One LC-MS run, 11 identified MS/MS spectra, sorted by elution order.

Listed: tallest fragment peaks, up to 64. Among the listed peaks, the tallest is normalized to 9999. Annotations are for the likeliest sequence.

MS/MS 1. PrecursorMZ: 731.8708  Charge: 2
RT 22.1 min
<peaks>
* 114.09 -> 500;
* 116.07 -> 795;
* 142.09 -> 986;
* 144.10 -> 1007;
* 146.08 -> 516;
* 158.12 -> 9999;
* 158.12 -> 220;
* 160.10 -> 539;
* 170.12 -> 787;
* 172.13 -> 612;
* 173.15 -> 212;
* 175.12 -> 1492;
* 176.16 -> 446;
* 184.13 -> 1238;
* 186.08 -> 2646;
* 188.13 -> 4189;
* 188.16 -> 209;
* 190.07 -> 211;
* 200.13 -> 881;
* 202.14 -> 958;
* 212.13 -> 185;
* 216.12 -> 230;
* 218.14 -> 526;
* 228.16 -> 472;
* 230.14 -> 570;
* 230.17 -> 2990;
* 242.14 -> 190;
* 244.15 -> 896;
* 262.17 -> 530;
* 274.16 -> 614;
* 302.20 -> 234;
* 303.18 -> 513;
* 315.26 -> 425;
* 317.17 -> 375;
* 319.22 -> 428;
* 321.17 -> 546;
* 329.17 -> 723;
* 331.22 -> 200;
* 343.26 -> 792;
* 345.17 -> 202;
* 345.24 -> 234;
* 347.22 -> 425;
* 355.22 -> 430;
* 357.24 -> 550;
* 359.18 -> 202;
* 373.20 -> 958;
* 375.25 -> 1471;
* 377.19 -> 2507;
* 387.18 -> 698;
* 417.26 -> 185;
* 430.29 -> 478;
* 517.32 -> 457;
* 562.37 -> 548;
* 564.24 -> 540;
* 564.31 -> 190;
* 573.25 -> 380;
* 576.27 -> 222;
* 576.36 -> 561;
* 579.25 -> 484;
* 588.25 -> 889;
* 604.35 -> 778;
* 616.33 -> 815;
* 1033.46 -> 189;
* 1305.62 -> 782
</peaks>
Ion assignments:
y1+ +R 175.12
y5+ 576.27
y10+ 1033.46
b1+ +(tmt)-L 343.26
b2+ +S 430.29
b3+ +S 517.32
b4+ +S 604.35
a1+ 315.26
a4+ 576.36
cleaved tag 230.17
Match: (tmt)-LSSSPGEQASDR
How sure: 90%
Formula: C56[13C]4H100N17[15N]O24; Species: Mus musculus

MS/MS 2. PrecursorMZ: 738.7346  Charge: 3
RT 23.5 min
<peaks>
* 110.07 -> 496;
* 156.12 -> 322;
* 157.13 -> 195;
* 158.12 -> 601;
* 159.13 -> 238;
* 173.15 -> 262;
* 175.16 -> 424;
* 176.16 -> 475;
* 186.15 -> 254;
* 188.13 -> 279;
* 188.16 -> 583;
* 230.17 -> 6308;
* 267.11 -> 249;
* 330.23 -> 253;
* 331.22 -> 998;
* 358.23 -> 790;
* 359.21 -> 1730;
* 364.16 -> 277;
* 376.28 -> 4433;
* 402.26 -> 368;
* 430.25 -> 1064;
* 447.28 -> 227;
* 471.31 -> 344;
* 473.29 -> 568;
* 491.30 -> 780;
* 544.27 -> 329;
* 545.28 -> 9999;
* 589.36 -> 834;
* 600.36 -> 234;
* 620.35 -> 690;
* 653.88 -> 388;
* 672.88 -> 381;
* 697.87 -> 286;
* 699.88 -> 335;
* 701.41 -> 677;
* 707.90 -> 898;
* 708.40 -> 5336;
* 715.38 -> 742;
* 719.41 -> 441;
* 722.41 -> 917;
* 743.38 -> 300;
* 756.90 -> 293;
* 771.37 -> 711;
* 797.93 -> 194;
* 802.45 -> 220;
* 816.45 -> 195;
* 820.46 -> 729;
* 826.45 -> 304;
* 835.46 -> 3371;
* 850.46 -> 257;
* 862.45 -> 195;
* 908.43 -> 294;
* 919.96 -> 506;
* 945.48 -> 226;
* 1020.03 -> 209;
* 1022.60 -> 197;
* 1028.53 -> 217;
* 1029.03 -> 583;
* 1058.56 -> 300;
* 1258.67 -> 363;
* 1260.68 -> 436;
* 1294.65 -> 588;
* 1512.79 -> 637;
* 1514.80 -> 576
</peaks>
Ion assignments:
y1+ +K(tmt) 376.28
y2+ +D 491.30
y3+ +E 620.35
y4+ +V 719.41
y5+ +T 820.46
y6++ +K(tmt) 589.36
y7++ +E 653.88
y8++ +H 722.41
y10++ +PE 835.46
b1+ +(tmt)-E 359.21
b2+ +A 430.25
b3+ +D 545.28
b5+ +PE 771.37
b6+ +H 908.43
b8++ +EK(tmt) 697.87
b10++ +TV 797.93
b11++ +E 862.45
b12++ +D 919.96
y2-H2O+ 473.29
y5-H2O+ 802.45
y10-H2O++ 826.45
a1+ 331.22
a2+ 402.26
a5+ 743.38
internal EH 267.11
internal PEH 364.16
internal PEHEK(tmt) 850.46
H immonium 110.07
cleaved tag 230.17
Match: (tmt)-EADPEHEK(tmt)TVEDK(tmt)
How sure: 99%
Formula: C87[13C]12H159N20[15N]3O33; Species: Mus musculus

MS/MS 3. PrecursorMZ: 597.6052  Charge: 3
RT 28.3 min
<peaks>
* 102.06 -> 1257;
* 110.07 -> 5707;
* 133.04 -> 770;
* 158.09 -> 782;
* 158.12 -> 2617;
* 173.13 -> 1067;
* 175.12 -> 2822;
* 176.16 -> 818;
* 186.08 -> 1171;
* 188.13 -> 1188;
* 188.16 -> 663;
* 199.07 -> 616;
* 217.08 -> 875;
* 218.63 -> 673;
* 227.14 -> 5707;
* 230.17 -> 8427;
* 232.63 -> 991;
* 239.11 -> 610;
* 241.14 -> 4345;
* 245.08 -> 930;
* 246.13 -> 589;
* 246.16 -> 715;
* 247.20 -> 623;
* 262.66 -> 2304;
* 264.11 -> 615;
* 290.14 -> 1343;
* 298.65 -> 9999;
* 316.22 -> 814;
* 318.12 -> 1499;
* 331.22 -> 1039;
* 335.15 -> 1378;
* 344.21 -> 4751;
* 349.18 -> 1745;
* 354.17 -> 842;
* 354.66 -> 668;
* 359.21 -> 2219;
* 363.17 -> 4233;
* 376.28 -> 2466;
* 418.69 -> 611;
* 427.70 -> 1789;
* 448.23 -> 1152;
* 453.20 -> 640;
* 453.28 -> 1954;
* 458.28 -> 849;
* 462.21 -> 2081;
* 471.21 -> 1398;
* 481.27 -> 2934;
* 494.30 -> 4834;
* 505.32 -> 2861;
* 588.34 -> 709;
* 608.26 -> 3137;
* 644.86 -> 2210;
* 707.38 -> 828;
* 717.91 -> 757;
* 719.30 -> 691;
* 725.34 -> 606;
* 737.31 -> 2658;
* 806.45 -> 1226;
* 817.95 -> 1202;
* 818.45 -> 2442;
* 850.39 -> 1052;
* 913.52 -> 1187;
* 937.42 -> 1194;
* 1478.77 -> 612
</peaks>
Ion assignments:
y1+ +R 175.12
y2+ +C(cam) 335.15
y3+ +L 448.23
y4+ +C(cam) 608.26
y5+ +E 737.31
y6+ +L 850.39
y7+ +S 937.42
b1+ +(tmt)-N 344.21
b2+ +H 481.27
b2++ 241.14
b3++ +D 298.65
b4+ +E 725.34
b4++ 363.17
b5++ +E 427.70
b6++ +S 471.21
y1-NH3+ 158.09
y2-NH3+ 318.12
y5-H2O+ 719.30
b2-NH3++ 232.63
b3-NH3++ 290.14
b4-H2O++ 354.17
b4-NH3++ 354.66
b5-H2O++ 418.69
b6-H2O++ 462.21
a1+ 316.22
a2+ 453.28
internal ES-H2O 199.07
internal ES 217.08
internal DE 245.08
E immonium 102.06
H immonium 110.07
C(cam) immonium 133.04
cleaved tag 230.17
Match: (tmt)-NHDEESLEC(cam)LC(cam)R
How sure: 99%
Formula: C68[13C]4H116N21[15N]O27S2

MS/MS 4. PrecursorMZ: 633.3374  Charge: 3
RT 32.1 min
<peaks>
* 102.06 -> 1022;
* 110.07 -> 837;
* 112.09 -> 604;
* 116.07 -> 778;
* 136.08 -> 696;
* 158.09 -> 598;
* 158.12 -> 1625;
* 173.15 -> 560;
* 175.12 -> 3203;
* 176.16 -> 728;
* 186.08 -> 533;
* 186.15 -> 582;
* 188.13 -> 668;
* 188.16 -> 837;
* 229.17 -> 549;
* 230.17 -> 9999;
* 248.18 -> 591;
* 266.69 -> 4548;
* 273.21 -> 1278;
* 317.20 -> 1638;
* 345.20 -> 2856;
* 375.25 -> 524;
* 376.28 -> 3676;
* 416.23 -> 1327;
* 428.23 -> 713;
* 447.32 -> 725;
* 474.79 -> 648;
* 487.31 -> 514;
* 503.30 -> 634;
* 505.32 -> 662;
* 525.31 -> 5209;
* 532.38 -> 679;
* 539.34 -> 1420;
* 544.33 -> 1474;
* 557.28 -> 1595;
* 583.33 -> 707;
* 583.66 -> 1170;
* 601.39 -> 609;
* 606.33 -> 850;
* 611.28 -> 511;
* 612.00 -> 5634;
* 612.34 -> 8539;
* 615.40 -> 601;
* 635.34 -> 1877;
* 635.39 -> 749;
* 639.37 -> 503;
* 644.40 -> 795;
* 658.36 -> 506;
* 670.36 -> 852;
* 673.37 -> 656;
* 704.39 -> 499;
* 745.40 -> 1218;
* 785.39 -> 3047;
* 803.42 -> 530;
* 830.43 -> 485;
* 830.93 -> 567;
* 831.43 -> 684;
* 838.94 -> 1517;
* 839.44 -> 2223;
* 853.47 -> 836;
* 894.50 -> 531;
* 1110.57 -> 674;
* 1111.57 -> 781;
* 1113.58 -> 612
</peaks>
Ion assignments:
y1+ +R 175.12
y2+ +K(tmt) 532.38
y2++ 266.69
y6++ 474.79
y7++ +T 525.31
y9++ +LD 639.37
b1+ +(tmt)-D 345.20
y1-NH3+ 158.09
y3-NH3+ 644.40
b2-CH4SO+ 428.23
b3-CH4SO+ 557.28
b4-CH4SO+ 670.36
b5-CH4SO+ 785.39
a1+ 317.20
p-CH4SO+++ 612.00
E immonium 102.06
R-NH3 immonium 112.09
cleaved tag 230.17
p-CH4SO+++ isotope 612.34
Match: (tmt)-DM(ox)ELDTSSIEK(tmt)R
How sure: 99%
Formula: C73[13C]8H138N18[15N]2O29S; Species: Mus musculus

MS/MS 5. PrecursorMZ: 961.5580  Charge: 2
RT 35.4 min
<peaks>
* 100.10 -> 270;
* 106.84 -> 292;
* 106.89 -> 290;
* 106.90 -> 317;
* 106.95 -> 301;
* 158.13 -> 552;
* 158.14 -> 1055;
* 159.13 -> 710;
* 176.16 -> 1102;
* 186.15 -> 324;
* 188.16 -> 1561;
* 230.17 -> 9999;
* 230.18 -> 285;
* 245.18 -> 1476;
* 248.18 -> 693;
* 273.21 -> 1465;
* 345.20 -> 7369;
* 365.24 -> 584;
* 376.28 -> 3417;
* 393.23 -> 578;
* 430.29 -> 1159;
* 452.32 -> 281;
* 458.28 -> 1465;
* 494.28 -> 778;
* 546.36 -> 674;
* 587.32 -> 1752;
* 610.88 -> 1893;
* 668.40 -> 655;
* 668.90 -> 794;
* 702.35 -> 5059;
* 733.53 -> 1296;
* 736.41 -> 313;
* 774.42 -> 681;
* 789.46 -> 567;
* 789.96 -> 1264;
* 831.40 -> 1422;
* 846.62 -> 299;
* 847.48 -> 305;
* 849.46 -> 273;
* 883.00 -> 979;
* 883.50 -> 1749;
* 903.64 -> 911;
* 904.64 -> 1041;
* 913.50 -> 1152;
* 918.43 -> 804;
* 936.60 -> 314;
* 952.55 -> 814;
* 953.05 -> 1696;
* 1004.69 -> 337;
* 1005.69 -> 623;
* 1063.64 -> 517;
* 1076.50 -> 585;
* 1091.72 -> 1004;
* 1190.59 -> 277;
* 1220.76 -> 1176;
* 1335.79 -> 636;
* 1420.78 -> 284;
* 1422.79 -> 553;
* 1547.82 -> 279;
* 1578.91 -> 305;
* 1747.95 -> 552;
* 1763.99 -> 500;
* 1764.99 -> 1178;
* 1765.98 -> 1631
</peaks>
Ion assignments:
y1+ +K(tmt) 376.28
y2+ +K(tmt) 733.53
y3+ +L 846.62
y4+ +G 903.64
y5+ +T 1004.69
y6+ +S 1091.72
y6++ 546.36
y7+ +E 1220.76
y7++ 610.88
y8+ +D 1335.79
y8++ 668.40
y10++ +IE 789.46
b1+ +(tmt)-D 345.20
b2+ +I 458.28
b3+ +E 587.32
b4+ +D 702.35
b5+ +E 831.40
b6+ +S 918.43
b8+ +TG 1076.50
a2+ 430.29
p-H2O++ 952.55
p-NH3++ 953.05
cleaved tag 230.17
y8++ isotope 668.90
y4+ isotope 904.64
Match: (tmt)-DIEDESTGLK(tmt)K(tmt)
How sure: 99%
Formula: C75[13C]12H147N16[15N]3O28

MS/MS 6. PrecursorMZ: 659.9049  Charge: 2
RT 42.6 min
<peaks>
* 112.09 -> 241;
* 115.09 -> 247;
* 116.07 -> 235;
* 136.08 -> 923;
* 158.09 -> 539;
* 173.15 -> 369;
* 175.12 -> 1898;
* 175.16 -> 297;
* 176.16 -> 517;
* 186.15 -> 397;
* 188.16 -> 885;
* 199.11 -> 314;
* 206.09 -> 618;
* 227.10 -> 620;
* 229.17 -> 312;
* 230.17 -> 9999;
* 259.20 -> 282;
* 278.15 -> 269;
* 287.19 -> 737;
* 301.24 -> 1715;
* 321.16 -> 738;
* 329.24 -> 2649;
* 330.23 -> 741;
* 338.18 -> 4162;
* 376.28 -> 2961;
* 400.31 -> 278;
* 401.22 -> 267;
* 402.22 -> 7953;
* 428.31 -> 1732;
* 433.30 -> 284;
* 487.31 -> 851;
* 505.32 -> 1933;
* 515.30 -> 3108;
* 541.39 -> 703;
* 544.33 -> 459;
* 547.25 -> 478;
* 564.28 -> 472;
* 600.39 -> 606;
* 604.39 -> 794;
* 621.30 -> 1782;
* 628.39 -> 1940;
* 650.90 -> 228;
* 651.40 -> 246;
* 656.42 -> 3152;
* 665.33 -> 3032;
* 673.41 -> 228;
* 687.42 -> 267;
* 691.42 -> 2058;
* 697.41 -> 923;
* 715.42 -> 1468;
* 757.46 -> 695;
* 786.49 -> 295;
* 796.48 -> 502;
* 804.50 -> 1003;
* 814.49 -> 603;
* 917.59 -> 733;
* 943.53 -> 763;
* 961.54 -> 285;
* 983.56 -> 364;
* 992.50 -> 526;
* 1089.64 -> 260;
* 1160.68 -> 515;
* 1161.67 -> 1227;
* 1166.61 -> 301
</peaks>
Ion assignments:
y1+ +K(tmt) 376.28
y2+ +E 505.32
y3+ +V 604.39
y4+ +S 691.42
y5+ +I 804.50
y6+ +I 917.59
b1+ +(tmt)-G 287.19
b2+ +D 402.22
b3+ +I 515.30
b4+ +I 628.39
b5+ +S 715.42
b6+ +V 814.49
b7+ +E 943.53
y4-H2O+ 673.41
y5-H2O+ 786.49
b5-H2O+ 697.41
b6-H2O+ 796.48
a1+ 259.20
a3+ 487.31
a4+ 600.39
a5+ 687.42
p-H2O++ 650.90
cleaved tag 230.17
p-H2O++ isotope 651.40
Match: (tmt)-GDIISVEK(tmt)
How sure: 99%
Formula: C53[13C]8H105N11[15N]2O18; Species: Mus musculus
Another precursor seems to contribute: (tmt)-VVLDTPEYR (2+, m/z 660.87): y1+ 175.12, y2+ 338.18, b2+ 428.31, b3+ 541.39, y4+ 564.28, b4+ 656.42, y5+ 665.33, b5+ 757.46, b7+ 983.56, y8+ 992.50

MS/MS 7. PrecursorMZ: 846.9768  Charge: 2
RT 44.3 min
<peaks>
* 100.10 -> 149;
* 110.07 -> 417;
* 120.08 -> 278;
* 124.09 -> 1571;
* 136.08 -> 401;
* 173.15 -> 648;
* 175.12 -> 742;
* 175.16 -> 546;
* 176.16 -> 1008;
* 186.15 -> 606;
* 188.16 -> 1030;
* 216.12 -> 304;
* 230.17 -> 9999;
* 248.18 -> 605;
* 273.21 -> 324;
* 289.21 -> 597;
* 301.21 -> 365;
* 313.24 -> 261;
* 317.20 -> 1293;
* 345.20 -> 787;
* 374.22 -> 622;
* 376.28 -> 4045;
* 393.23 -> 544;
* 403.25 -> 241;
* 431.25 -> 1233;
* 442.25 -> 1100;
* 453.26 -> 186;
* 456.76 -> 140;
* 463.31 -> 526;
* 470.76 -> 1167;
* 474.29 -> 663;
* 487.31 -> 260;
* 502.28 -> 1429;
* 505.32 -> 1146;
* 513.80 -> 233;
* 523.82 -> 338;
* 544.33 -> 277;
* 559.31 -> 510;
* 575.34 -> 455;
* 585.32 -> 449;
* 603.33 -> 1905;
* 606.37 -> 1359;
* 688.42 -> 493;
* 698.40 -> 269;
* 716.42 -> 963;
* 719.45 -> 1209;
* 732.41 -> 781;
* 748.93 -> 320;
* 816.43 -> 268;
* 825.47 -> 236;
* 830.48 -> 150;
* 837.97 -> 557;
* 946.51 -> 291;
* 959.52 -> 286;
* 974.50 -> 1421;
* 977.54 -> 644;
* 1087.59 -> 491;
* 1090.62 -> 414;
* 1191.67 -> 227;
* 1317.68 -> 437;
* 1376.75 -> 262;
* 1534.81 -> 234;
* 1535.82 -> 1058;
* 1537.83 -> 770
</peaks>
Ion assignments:
y1+ +K(tmt) 376.28
y2+ +E 505.32
y3+ +T 606.37
y4+ +L 719.45
y6+ +EE 977.54
y7+ +I 1090.62
y8+ +T 1191.67
y11+ +GGA 1376.75
b1+ +(tmt)-S 317.20
b2+ +G 374.22
b3+ +G 431.25
b4+ +A 502.28
b5+ +T 603.33
b6+ +I 716.42
b8+ +EE 974.50
b9+ +L 1087.59
b11+ +TE 1317.68
y2-H2O+ 487.31
y5-H2O+ 830.48
y6-H2O+ 959.52
b5-H2O+ 585.32
b6-H2O+ 698.40
a1+ 289.21
a3+ 403.25
a4+ 474.29
a5+ 575.34
a6+ 688.42
a8+ 946.51
p-H2O++ 837.97
cleaved tag 230.17
Match: (tmt)-SGGATIEELTEK(tmt)
How sure: 99%
Formula: C67[13C]8H127N15[15N]2O26; Species: Mus musculus

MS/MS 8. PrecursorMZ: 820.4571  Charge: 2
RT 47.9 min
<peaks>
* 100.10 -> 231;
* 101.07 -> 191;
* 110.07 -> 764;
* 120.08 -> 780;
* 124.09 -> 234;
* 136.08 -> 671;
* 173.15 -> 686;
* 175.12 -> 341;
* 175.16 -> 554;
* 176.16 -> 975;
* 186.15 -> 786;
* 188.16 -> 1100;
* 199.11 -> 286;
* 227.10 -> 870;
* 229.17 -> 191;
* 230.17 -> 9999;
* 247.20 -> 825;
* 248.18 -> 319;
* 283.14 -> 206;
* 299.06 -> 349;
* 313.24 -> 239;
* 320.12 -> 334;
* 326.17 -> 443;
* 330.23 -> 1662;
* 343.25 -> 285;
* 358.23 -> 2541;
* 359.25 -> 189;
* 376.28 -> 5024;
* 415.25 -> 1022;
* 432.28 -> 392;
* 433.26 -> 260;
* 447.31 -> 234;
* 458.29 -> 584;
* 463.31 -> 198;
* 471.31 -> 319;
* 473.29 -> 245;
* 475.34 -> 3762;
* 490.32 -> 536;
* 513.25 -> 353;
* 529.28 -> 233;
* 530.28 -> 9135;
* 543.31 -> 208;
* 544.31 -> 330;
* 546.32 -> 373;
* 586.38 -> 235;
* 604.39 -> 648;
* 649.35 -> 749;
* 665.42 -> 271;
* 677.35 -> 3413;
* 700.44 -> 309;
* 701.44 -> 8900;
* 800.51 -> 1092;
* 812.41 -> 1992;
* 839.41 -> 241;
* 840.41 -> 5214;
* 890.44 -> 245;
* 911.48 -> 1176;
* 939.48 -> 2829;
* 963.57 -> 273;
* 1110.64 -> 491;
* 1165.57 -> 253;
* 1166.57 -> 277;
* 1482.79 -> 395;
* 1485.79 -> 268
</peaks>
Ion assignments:
y1+ +K(tmt) 376.28
y2+ +V 475.34
y3+ +E 604.39
y4+ +P 701.44
y5+ +V 800.51
y6+ +Y 963.57
y7+ +F 1110.64
b1+ +(tmt)-Q 358.23
b2+ +G 415.25
b3+ +D 530.28
b4+ +F 677.35
b5+ +Y 840.41
b6+ +V 939.48
b8+ +PE 1165.57
y1-NH3+ 359.25
y3-H2O+ 586.38
b3-NH3+ 513.25
a1+ 330.23
a4+ 649.35
a5+ 812.41
a6+ 911.48
internal PE-CO 199.11
internal PE 227.10
internal GDF 320.12
internal VPE 326.17
Q immonium 101.07
F immonium 120.08
Y immonium 136.08
cleaved tag 230.17
b8+ isotope 1166.57
Match: (tmt)-QGDFYVPEVK(tmt)
How sure: 99%
Formula: C71[13C]8H120N14[15N]2O21; Species: Mus musculus

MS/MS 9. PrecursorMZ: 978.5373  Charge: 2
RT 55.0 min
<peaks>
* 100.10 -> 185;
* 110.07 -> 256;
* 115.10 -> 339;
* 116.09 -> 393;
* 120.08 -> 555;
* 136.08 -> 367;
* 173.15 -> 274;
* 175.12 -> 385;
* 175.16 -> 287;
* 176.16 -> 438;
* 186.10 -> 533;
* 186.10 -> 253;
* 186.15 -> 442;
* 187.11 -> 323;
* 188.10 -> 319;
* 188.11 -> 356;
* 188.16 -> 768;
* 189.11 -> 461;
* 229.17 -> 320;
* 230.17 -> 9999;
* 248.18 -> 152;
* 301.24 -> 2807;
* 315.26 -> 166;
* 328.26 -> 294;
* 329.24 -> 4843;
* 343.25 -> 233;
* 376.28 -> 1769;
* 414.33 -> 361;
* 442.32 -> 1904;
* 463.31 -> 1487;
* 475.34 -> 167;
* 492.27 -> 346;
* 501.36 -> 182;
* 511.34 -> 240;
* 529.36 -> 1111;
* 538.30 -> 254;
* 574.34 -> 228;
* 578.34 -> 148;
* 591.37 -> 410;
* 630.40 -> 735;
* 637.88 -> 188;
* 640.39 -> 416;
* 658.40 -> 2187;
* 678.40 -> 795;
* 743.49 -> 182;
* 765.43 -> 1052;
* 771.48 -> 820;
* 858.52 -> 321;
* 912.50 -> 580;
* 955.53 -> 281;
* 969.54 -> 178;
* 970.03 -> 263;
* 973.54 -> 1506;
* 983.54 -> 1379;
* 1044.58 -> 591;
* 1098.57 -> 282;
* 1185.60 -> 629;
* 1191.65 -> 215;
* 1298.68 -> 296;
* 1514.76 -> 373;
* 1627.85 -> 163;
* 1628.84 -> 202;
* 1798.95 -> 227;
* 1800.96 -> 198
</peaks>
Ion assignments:
y1+ +K(tmt) 376.28
y2+ +S 463.31
y3+ +Q 591.37
y4+ +S 678.40
y5+ +S 765.43
y6+ +F 912.50
y7+ +A 983.54
y8+ +D 1098.57
y9+ +S 1185.60
y10+ +L 1298.68
y12+ +SE 1514.76
y13+ +I 1627.85
b1+ +(tmt)-V 329.24
b2+ +I 442.32
b3+ +S 529.36
b4+ +E 658.40
b5+ +L 771.48
b6+ +S 858.52
b7+ +D 973.54
b8+ +A 1044.58
b9+ +F 1191.65
y3-NH3+ 574.34
b3-H2O+ 511.34
b4-H2O+ 640.39
b7-H2O+ 955.53
a1+ 301.24
a2+ 414.33
a3+ 501.36
a4+ 630.40
a5+ 743.49
p-H2O++ 969.54
p-NH3++ 970.03
F immonium 120.08
cleaved tag 230.17
y13+ isotope 1628.84
Match: (tmt)-VISELSDAFSSQSK(tmt)
How sure: 99%
Formula: C80[13C]8H144N18[15N]2O29; Species: Mus musculus

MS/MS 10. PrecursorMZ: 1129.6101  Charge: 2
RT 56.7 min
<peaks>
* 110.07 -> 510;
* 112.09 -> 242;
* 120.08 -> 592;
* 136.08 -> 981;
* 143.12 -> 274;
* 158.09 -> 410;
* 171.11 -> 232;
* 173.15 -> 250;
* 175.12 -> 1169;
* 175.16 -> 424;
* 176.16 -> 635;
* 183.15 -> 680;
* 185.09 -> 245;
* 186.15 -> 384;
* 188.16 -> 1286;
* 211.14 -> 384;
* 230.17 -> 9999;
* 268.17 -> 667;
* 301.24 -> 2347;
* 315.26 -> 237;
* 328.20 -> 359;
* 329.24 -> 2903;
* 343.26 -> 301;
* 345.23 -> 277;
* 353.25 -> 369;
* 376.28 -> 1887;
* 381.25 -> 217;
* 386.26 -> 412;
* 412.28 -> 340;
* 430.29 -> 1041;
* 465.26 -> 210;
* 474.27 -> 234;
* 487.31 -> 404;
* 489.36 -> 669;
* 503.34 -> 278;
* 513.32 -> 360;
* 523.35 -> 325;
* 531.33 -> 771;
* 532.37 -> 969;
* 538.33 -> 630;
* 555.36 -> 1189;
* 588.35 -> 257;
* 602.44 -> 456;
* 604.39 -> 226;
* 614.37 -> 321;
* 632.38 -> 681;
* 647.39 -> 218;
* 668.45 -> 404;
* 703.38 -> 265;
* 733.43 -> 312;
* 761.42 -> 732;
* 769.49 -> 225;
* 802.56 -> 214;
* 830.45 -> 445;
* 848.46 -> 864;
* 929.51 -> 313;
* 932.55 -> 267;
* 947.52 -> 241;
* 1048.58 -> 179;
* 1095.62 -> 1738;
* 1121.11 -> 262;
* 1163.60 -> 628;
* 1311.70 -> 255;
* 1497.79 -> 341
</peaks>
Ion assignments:
y1+ +R 175.12
y3+ +GI 345.23
y5+ +PI 555.36
y6+ +L 668.45
y7+ +T 769.49
y8+ +Y 932.55
y9+ +Y 1095.62
y11+ +TD 1311.70
y13+ +SV 1497.79
b1+ +(tmt)-V 329.24
b2+ +T 430.29
b3+ +T 531.33
b4+ +T 632.38
b5+ +E 761.42
b6+ +S 848.46
b7+ +V 947.52
b8+ +T 1048.58
b9+ +D 1163.60
y1-NH3+ 158.09
y3-NH3+ 328.20
y5-NH3+ 538.33
b2-H2O+ 412.28
b3-H2O+ 513.32
b4-H2O+ 614.37
b6-H2O+ 830.45
b7-H2O+ 929.51
a1+ 301.24
a3+ 503.34
a4+ 604.39
a5+ 733.43
p-NH3++ 1121.11
internal IG-CO 143.12
internal IG 171.11
internal LP-CO 183.15
internal LP 211.14
internal PIG 268.17
internal LPIG 381.25
R-NH3 immonium 112.09
Y immonium 136.08
cleaved tag 230.17
Match: (tmt)-VTTTESVTDYYTLPIGIR
How sure: 99%
Formula: C99[13C]4H165N22[15N]O33; Species: Mus musculus

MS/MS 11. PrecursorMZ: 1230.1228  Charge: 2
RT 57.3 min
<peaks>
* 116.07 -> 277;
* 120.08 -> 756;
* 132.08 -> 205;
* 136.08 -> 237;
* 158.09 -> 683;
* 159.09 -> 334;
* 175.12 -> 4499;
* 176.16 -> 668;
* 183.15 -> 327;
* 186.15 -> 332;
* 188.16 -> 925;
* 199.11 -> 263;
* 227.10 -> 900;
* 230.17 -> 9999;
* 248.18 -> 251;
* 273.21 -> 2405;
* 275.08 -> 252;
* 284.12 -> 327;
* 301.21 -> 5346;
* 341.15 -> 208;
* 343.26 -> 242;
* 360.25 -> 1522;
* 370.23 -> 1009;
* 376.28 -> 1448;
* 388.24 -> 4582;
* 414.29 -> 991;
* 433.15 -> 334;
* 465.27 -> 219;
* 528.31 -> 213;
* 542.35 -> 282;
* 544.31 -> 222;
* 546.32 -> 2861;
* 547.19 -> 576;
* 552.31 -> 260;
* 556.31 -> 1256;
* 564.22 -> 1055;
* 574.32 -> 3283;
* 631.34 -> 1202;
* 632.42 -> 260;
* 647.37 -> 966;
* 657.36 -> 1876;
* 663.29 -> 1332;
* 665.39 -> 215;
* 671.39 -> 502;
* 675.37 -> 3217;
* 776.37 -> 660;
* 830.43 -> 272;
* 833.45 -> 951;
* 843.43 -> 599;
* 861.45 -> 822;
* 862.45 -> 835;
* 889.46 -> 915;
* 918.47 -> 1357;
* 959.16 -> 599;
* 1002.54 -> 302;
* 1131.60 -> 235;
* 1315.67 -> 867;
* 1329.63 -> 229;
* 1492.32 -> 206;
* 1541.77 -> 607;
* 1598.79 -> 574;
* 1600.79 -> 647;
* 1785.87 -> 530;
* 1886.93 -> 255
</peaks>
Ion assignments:
y1+ +R 175.12
y4+ +NC(cam)D 564.22
y5+ +V 663.29
y6+ +L 776.37
y7+ +L 889.46
y8+ +I 1002.54
y12+ 1315.67
y14+ +PE 1541.77
y15+ +G 1598.79
b1+ +(tmt)-A 301.21
b2+ +S 388.24
b3+ +W 574.32
b4+ +T 675.37
b5+ +W 861.45
b6+ +G 918.47
b10+ 1329.63
y1-NH3+ 158.09
y3-NH3+ 433.15
y4-NH3+ 547.19
b2-H2O+ 370.23
b3-H2O+ 556.31
b4-H2O+ 657.36
b5-H2O+ 843.43
a1+ 273.21
a2+ 360.25
a3+ 546.32
a4+ 647.37
a5+ 833.45
internal PE-CO 199.11
internal PE 227.10
internal NC(cam) 275.08
internal GPE 284.12
internal GPEG 341.15
W immonium 159.09
cleaved tag 230.17
b5+ isotope 862.45
Match: (tmt)-ASWTWGPEGQGAILLVNC(cam)DR
How sure: 99%
Formula: C106[13C]4H168N29[15N]O32S; Species: Mus musculus

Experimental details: Taxonomy: Mus musculus. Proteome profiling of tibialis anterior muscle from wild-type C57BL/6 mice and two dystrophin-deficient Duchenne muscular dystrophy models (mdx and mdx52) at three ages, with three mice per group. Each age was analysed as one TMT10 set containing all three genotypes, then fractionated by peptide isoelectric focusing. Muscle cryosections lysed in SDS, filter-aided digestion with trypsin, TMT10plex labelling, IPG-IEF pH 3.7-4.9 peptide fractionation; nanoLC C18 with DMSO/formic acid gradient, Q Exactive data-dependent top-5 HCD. The sample: strain: C57BL/6 background; material: tibialis anterior muscle; health: mixed: healthy and Duchenne muscular dystrophy models; time: 16 weeks of age; multiplexed genotypes: wild type, mdx, mdx52 (3 mice each); fraction: IEF fraction 38. enzyme=trypsin. Fragmentation was carried out by HCD, with Q Exactive as the instrument.